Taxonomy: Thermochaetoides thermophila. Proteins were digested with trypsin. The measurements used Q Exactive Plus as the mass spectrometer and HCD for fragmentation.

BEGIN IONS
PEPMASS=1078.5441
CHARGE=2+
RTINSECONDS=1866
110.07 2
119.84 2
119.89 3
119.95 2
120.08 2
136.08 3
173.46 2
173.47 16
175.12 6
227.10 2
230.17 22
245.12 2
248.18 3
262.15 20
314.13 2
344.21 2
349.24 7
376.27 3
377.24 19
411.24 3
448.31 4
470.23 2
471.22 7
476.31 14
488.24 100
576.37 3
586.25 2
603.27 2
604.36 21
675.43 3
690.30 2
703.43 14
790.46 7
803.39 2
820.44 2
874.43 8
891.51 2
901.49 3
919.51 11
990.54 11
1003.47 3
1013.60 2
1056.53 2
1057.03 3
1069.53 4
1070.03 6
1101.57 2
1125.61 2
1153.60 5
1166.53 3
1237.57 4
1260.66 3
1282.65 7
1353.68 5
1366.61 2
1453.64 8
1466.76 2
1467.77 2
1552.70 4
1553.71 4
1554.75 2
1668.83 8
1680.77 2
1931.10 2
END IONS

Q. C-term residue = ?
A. R = arginine.

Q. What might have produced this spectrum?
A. (tmt)-FVQVSEAYEALSDPESR
Assignment confidence: 90%

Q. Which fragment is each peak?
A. y1 = 175.12, y2 = 262.15, y4 = 488.24, y5 = 603.27, y6 = 690.30, y7 = 803.39, y8 = 874.43, y9 = 1003.47, y10 = 1166.53, y11 = 1237.57, y12 = 1366.61, y13 = 1453.64, y14 = 1552.70, y15 = 1680.77, b1 = 377.24, b2 = 476.31, b3 = 604.36, b4 = 703.43, b5 = 790.46, b6 = 919.51, b7 = 990.54, b8 = 1153.60, b9 = 1282.65, b10 = 1353.68, b11 = 1466.76, b13 = 1668.83, y2-NH3 = 245.12, y4-H2O = 470.23, y4-NH3 = 471.22, y5-NH3 = 586.25, b6-H2O = 901.49, a1 = 349.24, a2 = 448.31, a3 = 576.37, a4 = 675.43, a6 = 891.51, a8 = 1125.61, parent-H2O++ = 1069.53, parent-NH3++ = 1070.03, int. PE = 227.10, int. PES = 314.13, immonium F = 120.08, immonium Y = 136.08, intact tag = 230.17, b11 isotope = 1467.77, y14 isotope = 1553.71